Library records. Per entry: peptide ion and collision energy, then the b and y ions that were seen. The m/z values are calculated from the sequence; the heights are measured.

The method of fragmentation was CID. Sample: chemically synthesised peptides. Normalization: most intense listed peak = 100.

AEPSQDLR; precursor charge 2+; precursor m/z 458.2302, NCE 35
201.087 (int. 9) <b2+>
288.203 (int. 3) <y2+>
358.190 (int. 100) <y6++>
628.257 (int. 1) <b6+>
715.373 (int. 26) <y6+>

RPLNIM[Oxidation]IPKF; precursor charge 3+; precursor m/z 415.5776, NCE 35
166.086 (int. 16) <y1+>
196.121 (int. 5) <y3++>
241.148 (int. 4) <b4++>
252.663 (int. 10) <y4++>
254.161 (int. 13) <b2+>
294.181 (int. 11) <y2+>
297.690 (int. 26) <b5++>
326.180 (int. 43) <y5++>
367.245 (int. 8) <b3+>
371.207 (int. 100) <b6++>
382.722 (int. 61) <y6++>
391.234 (int. 85) <y3+>
427.749 (int. 53) <b7++>
439.744 (int. 4) <y7++>
476.276 (int. 5) <b8++>
481.288 (int. 64) <b4+>
496.286 (int. 23) <y8++>
504.318 (int. 76) <y4+>
540.323 (int. 21) <b9++>
544.812 (int. 2) <y9++>
594.372 (int. 29) <b5+>
651.353 (int. 48) <y5+>
741.408 (int. 18) <b6+>
764.438 (int. 4) <y6+>
854.492 (int. 6) <b7+>

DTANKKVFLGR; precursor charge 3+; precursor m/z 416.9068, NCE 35
173.116 (int. 2) <y3++>
175.119 (int. 7) <y1+>
217.082 (int. 8) <b2+>
232.140 (int. 9) <y2+>
246.650 (int. 8) <y4++>
265.632 (int. 1) <b5++>
288.119 (int. 3) <b3+>
296.184 (int. 9) <y5++>
329.680 (int. 7) <b6++>
345.224 (int. 34) <y3+>
360.232 (int. 8) <y6++>
379.214 (int. 100) <b7++>
402.162 (int. 12) <b4+>
424.279 (int. 3) <y7++>
452.748 (int. 5) <b8++>
481.301 (int. 13) <y8++>
492.293 (int. 43) <y4+>
509.290 (int. 5) <b9++>
516.819 (int. 40) <y9++>
530.257 (int. 2) <b5+>
537.801 (int. 2) <b10++>
567.343 (int. 8) <y10++>
591.361 (int. 41) <y5+>
658.352 (int. 7) <b6+>
719.456 (int. 3) <y6+>
757.420 (int. 1) <b7+>

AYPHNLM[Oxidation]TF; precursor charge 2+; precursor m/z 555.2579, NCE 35
166.086 (int. 10) <y1+>
235.108 (int. 34) <b2+>
267.134 (int. 56) <y2+>
332.160 (int. 2) <b3+>
414.169 (int. 15) <y3+>
422.195 (int. 7) <b7++>
438.208 (int. 64) <y7++>
469.219 (int. 10) <b4+>
472.718 (int. 68) <b8++>
519.739 (int. 7) <y8++>
527.253 (int. 12) <y4+>
583.262 (int. 8) <b5+>
641.296 (int. 6) <y5+>
696.346 (int. 25) <b6+>
778.355 (int. 2) <y6+>
843.382 (int. 93) <b7+>
875.408 (int. 100) <y7+>
944.429 (int. 25) <b8+>

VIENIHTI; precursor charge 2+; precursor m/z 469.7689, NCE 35
213.160 (int. 31) <b2+>
233.150 (int. 2) <y2+>
342.202 (int. 5) <b3+>
353.698 (int. 2) <b6++>
363.693 (int. 2) <y6++>
370.208 (int. 10) <y3+>
404.222 (int. 11) <b7++>
420.235 (int. 4) <y7++>
456.245 (int. 3) <b4+>
483.293 (int. 3) <y4+>
569.329 (int. 4) <b5+>
597.336 (int. 13) <y5+>
706.388 (int. 2) <b6+>
726.378 (int. 100) <y6+>
807.436 (int. 2) <b7+>
839.462 (int. 4) <y7+>

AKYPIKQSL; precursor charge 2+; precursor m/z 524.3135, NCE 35
200.139 (int. 28) <b2+>
219.134 (int. 3) <y2+>
347.193 (int. 3) <y3+>
363.203 (int. 43) <b3+>
415.250 (int. 3) <b7++>
424.747 (int. 6) <y7++>
458.766 (int. 16) <b8++>
460.255 (int. 2) <b4+>
475.287 (int. 9) <y4+>
488.795 (int. 5) <y8++>
573.340 (int. 6) <b5+>
588.372 (int. 2) <y5+>
685.424 (int. 100) <y6+>
701.434 (int. 6) <b6+>
829.493 (int. 4) <b7+>
848.488 (int. 67) <y7+>

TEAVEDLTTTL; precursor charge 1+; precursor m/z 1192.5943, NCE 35
401.203 (int. 4) <b4+>
530.246 (int. 8) <b5+>
645.273 (int. 14) <b6+>
663.356 (int. 6) <y6+>
758.357 (int. 52) <b7+>
792.399 (int. 10) <y7+>
859.404 (int. 82) <b8+>
891.467 (int. 6) <y8+>
960.452 (int. 52) <b9+>
962.504 (int. 10) <y9+>
1061.500 (int. 100) <b10+>